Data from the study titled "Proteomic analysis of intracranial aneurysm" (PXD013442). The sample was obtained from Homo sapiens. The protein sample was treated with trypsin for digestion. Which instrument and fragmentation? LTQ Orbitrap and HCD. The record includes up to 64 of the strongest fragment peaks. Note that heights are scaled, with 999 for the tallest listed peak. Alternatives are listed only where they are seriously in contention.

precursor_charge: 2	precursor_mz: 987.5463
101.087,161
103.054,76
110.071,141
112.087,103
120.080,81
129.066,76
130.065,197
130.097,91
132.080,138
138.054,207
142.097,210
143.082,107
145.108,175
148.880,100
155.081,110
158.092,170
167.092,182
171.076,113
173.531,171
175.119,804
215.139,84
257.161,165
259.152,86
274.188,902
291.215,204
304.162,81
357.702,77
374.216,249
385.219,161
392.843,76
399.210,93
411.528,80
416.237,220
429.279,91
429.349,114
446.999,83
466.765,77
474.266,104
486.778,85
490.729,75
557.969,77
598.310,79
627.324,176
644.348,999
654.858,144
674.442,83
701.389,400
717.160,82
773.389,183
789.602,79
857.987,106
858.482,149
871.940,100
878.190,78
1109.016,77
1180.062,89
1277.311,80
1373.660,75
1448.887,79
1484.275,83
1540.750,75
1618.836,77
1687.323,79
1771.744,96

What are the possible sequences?
(itraq4)-DRLDEVK(itraq4)EQVAEVR
Match confidence: 0.99

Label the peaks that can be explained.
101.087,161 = ?
103.054,76 = ?
110.071,141 = ?
112.087,103 = Imm-R-17
120.080,81 = ?
129.066,76 = ?
130.065,197 = ?
130.097,91 = ?
132.080,138 = ?
138.054,207 = ?
142.097,210 = ?
143.082,107 = ?
145.108,175 = intact tag
148.880,100 = ?
155.081,110 = ?
158.092,170 = y1-17
167.092,182 = ?
171.076,113 = ?
173.531,171 = ?
175.119,804 = y1
215.139,84 = ?
257.161,165 = y2-17
259.152,86 = ?
274.188,902 = y2
291.215,204 = ?
304.162,81 = ?
357.702,77 = ?
374.216,249 = ?
385.219,161 = y3-18
392.843,76 = ?
399.210,93 = b2-17
411.528,80 = ?
416.237,220 = b2
429.279,91 = ?
429.349,114 = ?
446.999,83 = ?
466.765,77 = ?
474.266,104 = y4
486.778,85 = ?
490.729,75 = ?
557.969,77 = ?
598.310,79 = ?
627.324,176 = b4-17
644.348,999 = b4
654.858,144 = ?
674.442,83 = ?
701.389,400 = y6
717.160,82 = ?
773.389,183 = b5
789.602,79 = ?
857.987,106 = y13^2
858.482,149 = y13^2 13C
871.940,100 = ?
878.190,78 = ?
1109.016,77 = ?
1180.062,89 = ?
1277.311,80 = ?
1373.660,75 = ?
1448.887,79 = ?
1484.275,83 = ?
1540.750,75 = ?
1618.836,77 = ?
1687.323,79 = ?
1771.744,96 = ?

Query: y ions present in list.
y1, y2, y4, y6 and y13.